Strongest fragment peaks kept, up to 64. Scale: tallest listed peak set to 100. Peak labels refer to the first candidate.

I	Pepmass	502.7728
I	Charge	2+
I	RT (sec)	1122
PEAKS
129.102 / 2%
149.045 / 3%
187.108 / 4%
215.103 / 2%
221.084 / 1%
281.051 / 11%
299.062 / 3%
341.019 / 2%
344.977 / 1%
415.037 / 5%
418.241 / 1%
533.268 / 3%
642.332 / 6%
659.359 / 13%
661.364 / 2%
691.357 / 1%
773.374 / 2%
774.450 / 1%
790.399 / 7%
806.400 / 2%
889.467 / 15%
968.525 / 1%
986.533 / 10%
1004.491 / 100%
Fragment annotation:
y4+	418.241
y5+	533.268
y6+	661.364
y7+	774.450
Best match: ETIKDGVSR
Certainty: 90%
Formula: C41H73N13O16 | Bond coverage: 4 of 8 | Precursor neutral mass: 1003.531 Da

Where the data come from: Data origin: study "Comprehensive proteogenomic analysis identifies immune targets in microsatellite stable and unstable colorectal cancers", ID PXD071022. Species of origin: Homo sapiens. Conditions of this sample: material: primary tumor tissue (colon); clinical group: colorectal adenocarcinoma; extract: HLA class I peptides (W6/32 immunoprecipitation). The peptides went into the measurement without being digested by a protease. MS/MS acquired on Orbitrap Ascend.